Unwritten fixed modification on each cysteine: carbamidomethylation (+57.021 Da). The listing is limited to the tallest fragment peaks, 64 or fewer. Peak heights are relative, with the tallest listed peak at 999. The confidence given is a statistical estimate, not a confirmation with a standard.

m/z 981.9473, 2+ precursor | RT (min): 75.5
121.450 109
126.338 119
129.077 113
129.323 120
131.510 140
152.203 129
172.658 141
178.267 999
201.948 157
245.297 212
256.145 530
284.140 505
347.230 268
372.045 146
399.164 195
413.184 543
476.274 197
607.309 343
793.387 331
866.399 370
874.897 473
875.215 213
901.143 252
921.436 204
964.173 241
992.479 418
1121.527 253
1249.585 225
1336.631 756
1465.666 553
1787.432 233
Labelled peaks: [(256.15, "int(PW-CO)"), (284.14, "int(PW)"), (347.23, "y3"), (399.16, "int(DPW)"), (476.27, "y4"), (607.31, "y5"), (793.39, "y6"), (866.40, "y14-NH3++"), (874.90, "y14++"), (921.44, "y7"), (992.48, "y8"), (1249.59, "y10"), (1336.63, "y11"), (1465.67, "y12")]
Peptide matches:
- VDPWESEQAQWMETVK (near certain)
Modifications: none | Elemental formula: C87H127N21O29S | Precursor mass error: -1.5 ppm | Share of listed intensity explained: 57% | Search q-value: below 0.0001 | Protein match: Nicotinamide/nicotinic acid mononucleotide adenylyltransferase 3 (Nmnat3, Q99JR6) | Protein's organism: Mus musculus | Stretches of unproven order: V1-D2, P3-W4, E7-Q8, T14-K16

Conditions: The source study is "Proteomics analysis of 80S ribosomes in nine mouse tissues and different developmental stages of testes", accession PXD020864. Species: Mus musculus. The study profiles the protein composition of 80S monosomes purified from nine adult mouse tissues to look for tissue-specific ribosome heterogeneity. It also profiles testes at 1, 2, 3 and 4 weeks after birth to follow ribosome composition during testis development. Digestion was done with trypsin. For these measurements the instrument was Orbitrap Fusion Lumos and fragmentation was done by HCD.